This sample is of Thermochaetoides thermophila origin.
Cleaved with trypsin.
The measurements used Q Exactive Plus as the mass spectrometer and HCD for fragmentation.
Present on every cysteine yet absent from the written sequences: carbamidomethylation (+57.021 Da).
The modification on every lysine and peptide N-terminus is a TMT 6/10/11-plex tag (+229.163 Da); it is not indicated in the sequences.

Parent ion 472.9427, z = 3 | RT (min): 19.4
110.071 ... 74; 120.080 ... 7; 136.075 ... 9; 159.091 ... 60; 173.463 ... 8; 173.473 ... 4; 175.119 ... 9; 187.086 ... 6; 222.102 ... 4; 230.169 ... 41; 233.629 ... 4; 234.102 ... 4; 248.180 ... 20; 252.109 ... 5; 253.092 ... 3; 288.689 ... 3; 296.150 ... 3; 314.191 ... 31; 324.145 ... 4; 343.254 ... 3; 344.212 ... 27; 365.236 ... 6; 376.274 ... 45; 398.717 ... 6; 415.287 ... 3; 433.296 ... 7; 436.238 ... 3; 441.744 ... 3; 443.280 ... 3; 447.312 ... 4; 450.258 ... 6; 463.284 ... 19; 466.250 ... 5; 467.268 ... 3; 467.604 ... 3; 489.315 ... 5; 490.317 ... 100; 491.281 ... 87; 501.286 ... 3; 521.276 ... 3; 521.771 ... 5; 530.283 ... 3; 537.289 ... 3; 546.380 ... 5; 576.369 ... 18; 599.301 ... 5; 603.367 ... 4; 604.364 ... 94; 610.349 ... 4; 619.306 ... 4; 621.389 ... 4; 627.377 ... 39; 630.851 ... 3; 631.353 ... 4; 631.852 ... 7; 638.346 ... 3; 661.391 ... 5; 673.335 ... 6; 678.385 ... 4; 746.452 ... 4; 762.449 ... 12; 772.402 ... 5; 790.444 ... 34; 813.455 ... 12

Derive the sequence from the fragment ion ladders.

The neutral mass is 1415.806 Da for the 3+ precursor at m/z 472.9427.

y series, C-terminal end first, starting from the mass of water plus a proton (19.018):
y1 376.274: +357.256 = K(+229.16)
y2 490.317: +114.043 = N
y3 627.377: +137.060 = H
y4 813.455: +186.078 = W
Gap from the last y ion to MH+: 603.36 = a stretch that the mass alone does not identify

b-ion series, N-terminus onward, starting at 1.007 (a proton):
b1 344.212: +343.205 = N with the terminal +229.16
b2 491.281: +147.069 = F
b3 604.364: +113.083 = L/I
b4 790.444: +186.080 = W
Last b ion to whole peptide (MH+, less water): 608.36 = a stretch that the mass alone does not identify

Match = NFIWHNK, mass (calc.) = 1415.808 Da. Note that the steps do not separate L from I.

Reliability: 99%
Identified fragments:
mz,ion
376.274,y1
490.317,y2
627.377,y3
314.191,y3^2+
813.455,y4
344.212,b1
491.281,b2
604.364,b3
790.444,b4
521.276,b6^2+
610.349,y3-17
398.717,y4-17^2+
463.284,a2
576.369,a3
762.449,a4
467.268,prec-17^3+
252.109,int. HN
296.150,int. WH-28
324.145,int. WH
110.071,immonium H
120.080,immonium F
159.091,immonium W
230.169,intact tag
467.604,prec-17^3+ isotope